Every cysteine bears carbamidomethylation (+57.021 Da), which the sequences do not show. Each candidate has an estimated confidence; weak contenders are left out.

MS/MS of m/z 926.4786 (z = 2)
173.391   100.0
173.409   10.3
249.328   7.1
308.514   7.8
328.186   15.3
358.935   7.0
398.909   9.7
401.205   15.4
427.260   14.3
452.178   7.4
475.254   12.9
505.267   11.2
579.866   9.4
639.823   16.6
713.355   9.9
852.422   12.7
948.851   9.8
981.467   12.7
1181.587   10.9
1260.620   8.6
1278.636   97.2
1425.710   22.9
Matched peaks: 852.42 y8 | 981.47 y9 | 1181.59 y11 | 1278.64 y12 | 639.82 y12^2 | 1425.71 y13 | 713.36 y13^2 | 328.19 b3 | 427.26 b4 | 1260.62 y12-H2O
Plausible peptides:
1. LVDVFPSLEGPEQITAH: 90%
Modified residues: none
Chemical formula: C84H130N20O27
Calculated monoisotopic mass: 1850.9414 Da
Mass error: +0.7 ppm
Matched intensity: 52%
Bond coverage: 6 of 16
Protein match: L-glutamate gamma-semialdehyde dehydrogenase (rocA2, A0A0D8FUP3)
Species: Ferrimicrobium acidiphilum
Observed mass: 1850.943 Da

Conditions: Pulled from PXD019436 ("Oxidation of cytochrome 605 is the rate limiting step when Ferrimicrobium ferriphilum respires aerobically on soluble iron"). Biological source: Ferrimicrobium acidiphilum DSM 19497. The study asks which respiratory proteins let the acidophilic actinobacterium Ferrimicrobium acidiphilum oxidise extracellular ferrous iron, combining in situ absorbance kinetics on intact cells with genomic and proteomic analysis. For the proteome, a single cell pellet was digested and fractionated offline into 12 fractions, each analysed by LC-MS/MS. The sample: run type: fraction series; strain: DSM 19497; material: cells; fraction: basic reverse phase fraction 11. The sample was digested using trypsin. Mass spectrometer: Orbitrap Fusion. Fragmentation method: HCD.